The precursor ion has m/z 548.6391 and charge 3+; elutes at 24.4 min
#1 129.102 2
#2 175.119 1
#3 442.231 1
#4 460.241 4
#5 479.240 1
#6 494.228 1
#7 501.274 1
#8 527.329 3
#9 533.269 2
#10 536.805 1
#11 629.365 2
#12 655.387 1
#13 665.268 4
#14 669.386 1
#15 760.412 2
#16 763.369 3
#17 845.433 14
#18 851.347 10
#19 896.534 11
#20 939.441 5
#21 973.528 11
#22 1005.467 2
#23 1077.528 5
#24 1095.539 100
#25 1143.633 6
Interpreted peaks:
y4 460.241
y8 845.433
y9 +K 973.528
y10++ +V 536.805
y11 +A 1143.633
b4 501.274
y1-H2O 129.102
y4-H2O 442.231
Hits: {"(pyro)-QYLIAVKGEAKPTDK": "90%"}
PTMs: cyclisation to pyroglutamate on the N-terminus; Elemental formula: C75H122N18O23; Monoisotopic mass: 1642.8930 Da; Error: +1.5 ppm; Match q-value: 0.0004; Source protein: Photosystem I reaction center subunit III, chloroplastic (PSAF, P12356); Position in protein: 169-183; Taxon: Chlamydomonas reinhardtii

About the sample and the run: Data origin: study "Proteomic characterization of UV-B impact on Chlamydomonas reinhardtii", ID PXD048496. The sample was sourced from Chlamydomonas reinhardtii. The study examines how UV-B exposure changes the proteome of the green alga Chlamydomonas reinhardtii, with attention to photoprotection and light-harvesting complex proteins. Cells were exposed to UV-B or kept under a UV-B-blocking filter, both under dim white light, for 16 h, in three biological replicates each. The sample: material: cells, membrane-enriched pellet; treatment: control (UV-B blocked); time: 16 h; medium: High Salt Medium. The digesting enzyme was trypsin. The peptides were measured on Q Exactive HF.